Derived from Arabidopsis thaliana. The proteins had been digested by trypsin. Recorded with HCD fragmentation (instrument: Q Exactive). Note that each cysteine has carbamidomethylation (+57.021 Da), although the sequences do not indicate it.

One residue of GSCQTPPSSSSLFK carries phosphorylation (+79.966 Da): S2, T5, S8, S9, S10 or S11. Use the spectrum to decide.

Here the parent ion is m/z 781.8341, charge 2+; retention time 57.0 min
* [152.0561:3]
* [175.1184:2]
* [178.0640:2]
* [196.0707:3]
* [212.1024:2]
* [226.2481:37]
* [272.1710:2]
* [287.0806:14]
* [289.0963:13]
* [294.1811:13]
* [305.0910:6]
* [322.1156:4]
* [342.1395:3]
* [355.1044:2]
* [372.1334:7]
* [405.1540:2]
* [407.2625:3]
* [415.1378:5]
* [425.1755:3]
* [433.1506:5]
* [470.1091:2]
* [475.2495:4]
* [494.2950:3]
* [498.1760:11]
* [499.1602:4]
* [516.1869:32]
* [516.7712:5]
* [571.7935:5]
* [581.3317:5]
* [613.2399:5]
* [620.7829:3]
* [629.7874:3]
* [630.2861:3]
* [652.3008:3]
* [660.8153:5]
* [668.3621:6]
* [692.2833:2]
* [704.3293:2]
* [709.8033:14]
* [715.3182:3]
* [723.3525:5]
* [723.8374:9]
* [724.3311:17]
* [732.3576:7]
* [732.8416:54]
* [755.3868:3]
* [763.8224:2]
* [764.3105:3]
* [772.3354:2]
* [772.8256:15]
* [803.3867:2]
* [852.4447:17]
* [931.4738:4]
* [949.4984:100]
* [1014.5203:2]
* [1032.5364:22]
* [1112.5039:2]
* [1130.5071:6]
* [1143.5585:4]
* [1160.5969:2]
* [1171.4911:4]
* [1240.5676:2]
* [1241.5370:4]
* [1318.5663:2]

Modified at T5: GSCQT(+79.97)PPSSSSLFK. There is a fit between b3 at 305.0910, y12++ at 709.8033 and y10 at 1130.5071 and T5, and none between b3 at 305.0910, y12++ at 709.8033 and y10 at 1130.5071 and S2. T5 accounts for y9++ at 475.2495, y8 at 852.4447 and y9 at 949.4984, which S8 cannot do. Compatible with y6 at 668.3621, y8 at 852.4447 and y9 at 949.4984: T5. Not compatible: S9.

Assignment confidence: very strong
Peaks accounted for: 287.0806 [b3-H2O], 289.0963 [CQ internal], 294.1811 [y2], 305.0910 [b3], 405.1540 [a4], 407.2625 [y3], 415.1378 [b4-H2O], 433.1506 [b4], 470.1091 [CQT(+79.97) internal], 475.2495 [y9++], 494.2950 [y4], 516.1869 [b5-H3PO4], 516.7712 [y10-H3PO4++], 581.3317 [y5], 613.2399 [b6-H3PO4], 620.7829 [y11-H2O++], 629.7874 [y11++], 630.2861 [y11++ 13C], 660.8153 [y12-H3PO4++], 668.3621 [y6], 704.3293 [y13-H3PO4++], 709.8033 [y12++], 732.8416 [p-H3PO4++], 755.3868 [y7], 772.8256 [p-H2O++], 852.4447 [y8], 931.4738 [y9-H2O], 949.4984 [y9], 1032.5364 [y10-H3PO4], 1112.5039 [y10-H2O], 1130.5071 [y10], 1160.5969 [y11-H3PO4], 1171.4911 [b12-H3PO4], 1240.5676 [y11-H2O], 1241.5370 [y11-NH3], 1318.5663 [b13-H3PO4]